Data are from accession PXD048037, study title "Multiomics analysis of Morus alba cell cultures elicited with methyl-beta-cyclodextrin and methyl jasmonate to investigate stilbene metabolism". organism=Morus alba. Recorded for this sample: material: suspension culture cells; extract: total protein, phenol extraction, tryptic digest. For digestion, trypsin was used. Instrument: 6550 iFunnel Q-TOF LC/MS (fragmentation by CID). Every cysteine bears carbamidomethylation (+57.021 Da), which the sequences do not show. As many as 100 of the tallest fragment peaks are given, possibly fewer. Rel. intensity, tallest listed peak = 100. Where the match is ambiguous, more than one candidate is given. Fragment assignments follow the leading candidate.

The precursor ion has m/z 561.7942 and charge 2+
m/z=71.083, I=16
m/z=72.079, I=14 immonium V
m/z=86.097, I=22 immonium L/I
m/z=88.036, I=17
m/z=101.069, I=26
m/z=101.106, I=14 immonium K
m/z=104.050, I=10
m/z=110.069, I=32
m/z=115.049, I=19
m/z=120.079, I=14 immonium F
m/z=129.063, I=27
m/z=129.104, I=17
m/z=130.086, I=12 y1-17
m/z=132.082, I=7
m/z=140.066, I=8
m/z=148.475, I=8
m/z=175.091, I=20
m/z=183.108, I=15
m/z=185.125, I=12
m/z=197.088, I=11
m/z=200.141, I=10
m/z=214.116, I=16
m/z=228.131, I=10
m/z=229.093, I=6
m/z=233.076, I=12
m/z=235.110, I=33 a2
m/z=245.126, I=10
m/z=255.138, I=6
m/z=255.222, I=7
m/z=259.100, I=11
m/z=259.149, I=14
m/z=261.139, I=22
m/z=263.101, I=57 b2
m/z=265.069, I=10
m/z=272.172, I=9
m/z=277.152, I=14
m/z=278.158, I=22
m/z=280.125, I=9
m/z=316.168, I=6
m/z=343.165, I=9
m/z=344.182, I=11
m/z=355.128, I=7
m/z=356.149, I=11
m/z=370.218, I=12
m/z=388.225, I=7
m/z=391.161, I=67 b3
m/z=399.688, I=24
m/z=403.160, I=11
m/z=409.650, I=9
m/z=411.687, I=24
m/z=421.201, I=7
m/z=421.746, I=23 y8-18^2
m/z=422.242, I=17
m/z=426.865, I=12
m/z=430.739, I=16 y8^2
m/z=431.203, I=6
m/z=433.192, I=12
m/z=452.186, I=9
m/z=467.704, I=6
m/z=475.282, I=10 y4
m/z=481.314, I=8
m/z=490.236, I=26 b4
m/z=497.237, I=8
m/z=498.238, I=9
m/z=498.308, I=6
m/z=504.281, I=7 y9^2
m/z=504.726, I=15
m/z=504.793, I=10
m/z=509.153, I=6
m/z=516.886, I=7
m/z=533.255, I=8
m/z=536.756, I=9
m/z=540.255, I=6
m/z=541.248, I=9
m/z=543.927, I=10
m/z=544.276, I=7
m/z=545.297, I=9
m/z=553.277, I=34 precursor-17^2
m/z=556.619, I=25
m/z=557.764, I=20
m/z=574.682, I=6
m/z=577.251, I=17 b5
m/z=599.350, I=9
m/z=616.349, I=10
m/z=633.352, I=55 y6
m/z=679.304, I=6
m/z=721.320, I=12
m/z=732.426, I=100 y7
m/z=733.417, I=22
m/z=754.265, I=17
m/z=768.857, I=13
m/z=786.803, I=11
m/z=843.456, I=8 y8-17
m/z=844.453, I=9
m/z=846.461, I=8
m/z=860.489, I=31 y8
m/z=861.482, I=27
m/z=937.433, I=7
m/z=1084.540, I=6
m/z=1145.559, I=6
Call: DFQVSAQSLK, almost certain
Molecular formula: C49H79N13O17; Calculated mass: 1121.5717 Da; Matched intensity: 37%; Cleavages seen: 6 of 9; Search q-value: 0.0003; Precursor neutral mass: 1121.574 Da; Order not fixed by the main ion series: Q7-K10